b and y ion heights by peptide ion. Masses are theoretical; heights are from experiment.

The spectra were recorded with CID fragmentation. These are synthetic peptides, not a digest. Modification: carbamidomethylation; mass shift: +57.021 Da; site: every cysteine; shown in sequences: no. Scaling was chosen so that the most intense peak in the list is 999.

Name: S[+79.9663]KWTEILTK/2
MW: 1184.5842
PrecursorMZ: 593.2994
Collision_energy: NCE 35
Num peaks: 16
248.160 70 y2
296.101 20 b2
352.713 10 y6^2
361.245 100 y3
445.753 50 y7^2
474.329 270 y4
482.180 30 b3
509.800 60 y8^2
583.228 190 b4
603.371 30 y5
704.419 400 y6
712.270 60 b5
825.354 20 b6
890.498 999 y7
938.438 50 b7
1039.486 40 b8

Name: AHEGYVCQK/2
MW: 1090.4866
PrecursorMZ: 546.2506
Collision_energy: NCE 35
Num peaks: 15
209.103 450 b2
267.639 20 y4^2
338.146 280 b3
395.167 40 b4
409.169 10 b7^2
435.202 100 y3
510.732 170 y8^2
534.270 160 y4
558.231 50 b5
657.299 80 b6
697.334 100 y5
754.355 539 y6
817.330 50 b7
883.398 999 y7
945.388 50 b8

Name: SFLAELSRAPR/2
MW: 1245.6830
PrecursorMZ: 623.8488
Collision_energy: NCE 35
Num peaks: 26
175.119 54 y1
235.108 621 b2
272.172 216 y2
293.675 81 y5^2
343.209 594 y3
348.192 405 b3
350.217 567 y6^2
419.229 189 b4
450.257 189 y8^2
452.748 108 b8^2
488.267 243 b9^2
499.310 135 y4
506.799 351 y9^2
536.793 81 b10^2
548.271 216 b5
580.333 432 y10^2
586.342 297 y5
661.356 81 b6
699.426 270 y6
748.388 135 b7
828.469 162 y7
899.506 189 y8
904.489 999 b8
975.526 702 b9
1012.590 81 y9
1072.579 297 b10

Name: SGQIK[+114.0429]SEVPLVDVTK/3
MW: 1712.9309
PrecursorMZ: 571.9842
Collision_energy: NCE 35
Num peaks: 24
273.119 50 b3
347.229 10 y3
358.190 20 b6^2
386.203 999 b4
422.712 40 b7^2
435.768 60 y8^2
462.256 20 y4
472.246 390 b8^2
520.772 20 b9^2
543.806 60 y10^2
561.324 70 y5
626.848 10 b11^2
628.341 60 b5
664.875 60 y11^2
674.408 40 y6
715.373 20 b6
721.417 50 y12^2
733.896 40 b13^2
771.461 609 y7
784.420 20 b14^2
785.446 10 y13^2
844.416 60 b7
870.529 20 y8
943.484 250 b8

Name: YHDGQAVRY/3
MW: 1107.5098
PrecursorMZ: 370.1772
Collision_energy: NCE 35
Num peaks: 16
182.081 100 y1
219.129 190 y3^2
237.093 20 b4^2
254.648 270 y4^2
301.130 579 b2
336.640 370 b6^2
338.182 400 y2
347.188 20 y6^2
386.175 60 b7^2
416.156 20 b3
437.251 999 y3
464.225 100 b8^2
473.178 70 b4
508.288 839 y4
601.237 160 b5
672.274 70 b6

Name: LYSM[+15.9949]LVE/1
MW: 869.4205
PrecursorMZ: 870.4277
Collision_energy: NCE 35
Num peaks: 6
360.213 30 y3
507.248 30 y4
511.222 60 b4
594.280 90 y5
624.306 280 b5
723.375 999 b6